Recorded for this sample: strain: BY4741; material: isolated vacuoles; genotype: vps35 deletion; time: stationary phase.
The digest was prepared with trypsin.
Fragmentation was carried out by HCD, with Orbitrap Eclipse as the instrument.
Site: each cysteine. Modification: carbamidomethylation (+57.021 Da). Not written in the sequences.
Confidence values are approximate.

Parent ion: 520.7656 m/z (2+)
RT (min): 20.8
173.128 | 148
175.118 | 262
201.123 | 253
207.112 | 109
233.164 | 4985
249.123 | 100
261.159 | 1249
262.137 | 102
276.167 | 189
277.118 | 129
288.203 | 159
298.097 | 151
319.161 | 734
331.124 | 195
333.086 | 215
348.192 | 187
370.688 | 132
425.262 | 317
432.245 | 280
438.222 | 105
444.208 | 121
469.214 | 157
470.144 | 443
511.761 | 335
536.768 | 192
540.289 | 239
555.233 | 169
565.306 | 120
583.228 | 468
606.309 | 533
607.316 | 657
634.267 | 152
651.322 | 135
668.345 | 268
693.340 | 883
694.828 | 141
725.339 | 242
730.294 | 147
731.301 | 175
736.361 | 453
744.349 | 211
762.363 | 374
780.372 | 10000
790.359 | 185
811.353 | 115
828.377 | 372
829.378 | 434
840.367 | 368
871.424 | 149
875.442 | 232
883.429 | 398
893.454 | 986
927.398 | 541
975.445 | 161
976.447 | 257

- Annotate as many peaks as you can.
  internal LS-CO 173.128
internal LS 201.123
a2 233.164
b2 261.159
y2 262.137
y3 319.161
b3 348.192
y4 432.245
y9-H2O²⁺ 438.222
prec-H2O²⁺ 511.761
y6 606.309
y7 693.340
y8-H2O 762.363
y8 780.372
y9-H2O 875.442
y9 893.454

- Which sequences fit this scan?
  FLSSSSIGDK (99%)